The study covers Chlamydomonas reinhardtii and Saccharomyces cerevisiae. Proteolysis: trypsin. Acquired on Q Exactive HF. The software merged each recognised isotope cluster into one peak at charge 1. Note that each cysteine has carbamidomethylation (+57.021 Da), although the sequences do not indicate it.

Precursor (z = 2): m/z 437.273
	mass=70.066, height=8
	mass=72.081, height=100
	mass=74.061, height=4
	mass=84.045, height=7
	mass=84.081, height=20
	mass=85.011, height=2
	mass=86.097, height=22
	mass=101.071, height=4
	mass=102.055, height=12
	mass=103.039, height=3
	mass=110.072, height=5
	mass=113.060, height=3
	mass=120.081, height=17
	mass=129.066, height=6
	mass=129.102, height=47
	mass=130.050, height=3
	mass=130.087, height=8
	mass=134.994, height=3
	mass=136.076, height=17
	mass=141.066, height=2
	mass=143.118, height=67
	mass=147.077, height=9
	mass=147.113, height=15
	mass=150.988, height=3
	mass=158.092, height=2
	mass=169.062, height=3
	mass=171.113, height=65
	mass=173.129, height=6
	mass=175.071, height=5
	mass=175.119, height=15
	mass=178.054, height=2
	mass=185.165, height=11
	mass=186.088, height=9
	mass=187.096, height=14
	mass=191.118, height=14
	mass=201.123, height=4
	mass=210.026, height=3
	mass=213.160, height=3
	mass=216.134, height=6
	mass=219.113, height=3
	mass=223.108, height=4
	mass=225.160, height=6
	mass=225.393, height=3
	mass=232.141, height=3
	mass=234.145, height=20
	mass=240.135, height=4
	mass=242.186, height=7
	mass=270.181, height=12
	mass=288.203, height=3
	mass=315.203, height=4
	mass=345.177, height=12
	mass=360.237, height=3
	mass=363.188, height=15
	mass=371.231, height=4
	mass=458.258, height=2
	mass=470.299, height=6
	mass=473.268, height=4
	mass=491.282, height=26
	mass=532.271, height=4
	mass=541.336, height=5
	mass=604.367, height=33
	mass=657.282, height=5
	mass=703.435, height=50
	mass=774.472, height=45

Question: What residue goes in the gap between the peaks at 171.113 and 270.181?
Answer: Spacing 99.068 -> valine (V), residue mass 99.068.

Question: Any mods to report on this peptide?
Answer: No.

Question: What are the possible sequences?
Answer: VAVIKESK (very strong, 99%)

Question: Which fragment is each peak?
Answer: 72.081 -> imm V, 143.118 -> a(2), 171.113 -> b(2), 703.435 -> y(6), 129.102 -> y(1)-H2O, 774.472 -> y(7), 604.367 -> y(5), 491.282 -> y(4), 86.097 -> imm L/I, 234.145 -> y(2), 84.081 -> imm K-NH3, 363.188 -> y(3), 147.113 -> y(1), 102.055 -> imm E, 345.177 -> y(3)-H2O, 270.181 -> b(3), 185.165 -> internal VI-CO, 130.087 -> y(1)-NH3, 242.186 -> a(3), 84.045 -> imm E-H2O, 470.299 -> internal VIKE, 216.134 -> y(2)-H2O, 371.231 -> internal IKE, 473.268 -> y(4)-H2O, 213.160 -> internal VI, 458.258 -> internal IKES

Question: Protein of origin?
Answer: Acyl-CoA desaturase 1 (OLE1, P21147, Saccharomyces cerevisiae), residues 483 to 490.

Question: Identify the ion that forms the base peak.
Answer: You are looking at imm V at m/z 72.081, which corresponds to the immonium ion of valine.